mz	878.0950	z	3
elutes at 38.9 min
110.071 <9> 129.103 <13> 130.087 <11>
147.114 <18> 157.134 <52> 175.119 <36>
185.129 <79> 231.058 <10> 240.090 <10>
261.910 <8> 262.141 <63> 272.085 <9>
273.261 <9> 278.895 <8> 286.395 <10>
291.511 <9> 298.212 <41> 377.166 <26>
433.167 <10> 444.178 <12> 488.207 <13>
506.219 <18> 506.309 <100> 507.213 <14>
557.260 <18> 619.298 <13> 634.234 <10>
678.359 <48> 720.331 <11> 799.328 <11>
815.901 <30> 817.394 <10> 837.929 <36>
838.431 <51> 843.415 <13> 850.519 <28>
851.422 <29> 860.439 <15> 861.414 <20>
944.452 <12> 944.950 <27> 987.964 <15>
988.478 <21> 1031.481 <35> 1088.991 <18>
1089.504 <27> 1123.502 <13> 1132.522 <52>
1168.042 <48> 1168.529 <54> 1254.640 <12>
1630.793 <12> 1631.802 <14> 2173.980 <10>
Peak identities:
  129.103 y1-H2O
  130.087 y1-NH3
  147.114 y1
  157.134 a2
  185.129 b2
  262.141 y2
  298.212 b3
  377.166 y3
  488.207 y4-H2O
  506.219 y4
  619.298 y5
  720.331 y6
  815.901 y14(2+)
  851.422 y15(2+)
  944.452 y17(2+)
  944.950 y17(2+) 13C
  987.964 y18(2+)
  1031.481 y19(2+)
  1088.991 y20(2+)
  1123.502 y21-H2O(2+)
  1132.522 y21(2+)
  1168.042 y22(2+)
  1630.793 y14
  1631.802 y14 13C
Peptide: LAIASDSSGEAPEVNRDSITIEN[Deamidated]DK
Match confidence: 0.99
Could also be: none
Precursor mass error: +4.6 ppm | Intensity explained: 51% | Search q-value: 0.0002 | Source protein: Large ribosomal subunit protein uL22m (MRPL22, P53881)

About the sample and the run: Sample origin: Saccharomyces cerevisiae. Sample conditions: material: mitochondria; genotype: fmp40 deletion; method: Orbitrap Exploris 480, DDA positive mode. Enzyme used for proteolysis: trypsin. Fragmentation mode: HCD.